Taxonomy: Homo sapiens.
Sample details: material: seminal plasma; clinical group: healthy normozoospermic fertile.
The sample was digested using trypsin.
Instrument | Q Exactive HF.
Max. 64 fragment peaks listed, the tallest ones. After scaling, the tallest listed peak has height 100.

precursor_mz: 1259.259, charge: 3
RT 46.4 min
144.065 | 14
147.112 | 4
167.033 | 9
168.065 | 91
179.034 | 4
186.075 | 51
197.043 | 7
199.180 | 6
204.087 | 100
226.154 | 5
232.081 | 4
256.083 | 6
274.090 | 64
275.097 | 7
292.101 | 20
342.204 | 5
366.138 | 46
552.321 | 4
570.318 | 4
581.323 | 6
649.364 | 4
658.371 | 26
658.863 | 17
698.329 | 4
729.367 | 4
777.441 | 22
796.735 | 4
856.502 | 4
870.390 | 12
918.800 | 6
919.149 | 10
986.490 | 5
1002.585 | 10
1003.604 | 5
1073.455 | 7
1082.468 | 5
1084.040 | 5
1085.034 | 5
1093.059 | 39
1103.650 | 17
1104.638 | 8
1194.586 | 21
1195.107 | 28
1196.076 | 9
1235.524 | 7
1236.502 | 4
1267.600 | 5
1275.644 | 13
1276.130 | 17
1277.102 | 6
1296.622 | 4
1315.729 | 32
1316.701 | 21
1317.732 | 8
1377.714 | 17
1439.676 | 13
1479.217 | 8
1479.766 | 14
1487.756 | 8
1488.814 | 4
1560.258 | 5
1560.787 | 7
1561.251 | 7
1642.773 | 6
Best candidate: not identified
Observed mass: 3774.755 Da